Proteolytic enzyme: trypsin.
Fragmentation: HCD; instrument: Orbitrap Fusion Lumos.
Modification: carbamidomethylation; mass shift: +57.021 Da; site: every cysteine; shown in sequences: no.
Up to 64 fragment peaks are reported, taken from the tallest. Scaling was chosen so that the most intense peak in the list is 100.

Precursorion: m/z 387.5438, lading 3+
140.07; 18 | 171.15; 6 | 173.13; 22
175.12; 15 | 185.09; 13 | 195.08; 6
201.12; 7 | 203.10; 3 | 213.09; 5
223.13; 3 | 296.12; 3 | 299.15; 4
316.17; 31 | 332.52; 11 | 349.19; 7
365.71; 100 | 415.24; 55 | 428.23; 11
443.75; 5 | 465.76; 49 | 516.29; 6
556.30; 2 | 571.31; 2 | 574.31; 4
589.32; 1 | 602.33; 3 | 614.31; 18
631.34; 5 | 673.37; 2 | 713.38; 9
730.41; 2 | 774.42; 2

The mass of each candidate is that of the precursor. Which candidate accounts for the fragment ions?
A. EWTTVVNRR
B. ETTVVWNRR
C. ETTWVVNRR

The answer is B. Number of matched b and y ions: 3 for A, 9 for B and 5 for C.

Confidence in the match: confident
Fragment assignments:
175.12 y1 +R
223.13 y3^2+ +NR
631.34 y4 +W
316.17 y4^2+
730.41 y5 +V
365.71 y5^2+
415.24 y6^2+ +V
465.76 y7^2+ +T
516.29 y8^2+ +T
428.23 y3-NH3
614.31 y4-NH3
713.38 y5-NH3
213.09 b2-H2O
203.10 a2
173.13 int(TV-CO)
201.12 int(TV)
556.30 int(VWNR)